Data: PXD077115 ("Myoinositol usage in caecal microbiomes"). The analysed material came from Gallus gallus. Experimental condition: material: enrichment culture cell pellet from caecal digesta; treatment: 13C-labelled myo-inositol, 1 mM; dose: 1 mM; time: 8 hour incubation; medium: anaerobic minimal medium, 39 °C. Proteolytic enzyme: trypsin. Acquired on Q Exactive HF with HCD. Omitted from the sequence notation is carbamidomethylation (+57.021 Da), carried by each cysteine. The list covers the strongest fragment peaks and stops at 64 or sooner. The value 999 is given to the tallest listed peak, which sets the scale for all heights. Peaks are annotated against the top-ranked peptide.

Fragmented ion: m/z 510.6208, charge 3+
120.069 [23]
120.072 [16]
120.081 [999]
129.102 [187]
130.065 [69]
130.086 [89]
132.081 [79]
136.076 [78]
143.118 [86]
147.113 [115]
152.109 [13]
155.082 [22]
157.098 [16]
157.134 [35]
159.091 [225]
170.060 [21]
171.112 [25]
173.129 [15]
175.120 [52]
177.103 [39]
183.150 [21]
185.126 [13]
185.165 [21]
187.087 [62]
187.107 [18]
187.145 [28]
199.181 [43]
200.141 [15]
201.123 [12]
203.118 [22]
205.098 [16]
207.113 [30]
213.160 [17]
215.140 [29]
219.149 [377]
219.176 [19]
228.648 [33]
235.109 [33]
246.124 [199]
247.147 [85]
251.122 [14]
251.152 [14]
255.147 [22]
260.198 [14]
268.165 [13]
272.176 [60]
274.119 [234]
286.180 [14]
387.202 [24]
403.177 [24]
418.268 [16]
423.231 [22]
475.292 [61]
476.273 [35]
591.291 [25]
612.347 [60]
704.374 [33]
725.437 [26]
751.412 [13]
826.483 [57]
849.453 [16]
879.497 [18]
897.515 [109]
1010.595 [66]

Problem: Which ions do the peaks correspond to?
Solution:
- y1, 147.113
- y2, 260.198
- y4, 418.268
- y5, 475.292
- y6, 612.347
- y7, 725.437
- y8, 826.483
- y9, 897.515
- y10, 1010.595
- b2, 247.147
- b6, 704.374
- y1-H2O, 129.102
- y1-NH3, 130.086
- y4-NH3(2+), 201.123
- y9-H2O, 879.497
- a2, 219.149
- int. TL-CO, 187.145
- int. FS-CO, 207.113
- int. TL, 215.140
- int. FS, 235.109
- int. SW-CO, 246.124
- int. LH, 251.152
- int. LAT-H2O, 268.165
- int. SW, 274.119
- int. LAT, 286.180
- int. SWL, 387.202
- immonium F, 120.081
- immonium W, 159.091

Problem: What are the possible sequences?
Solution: VFSWLATLHGGTIK 99%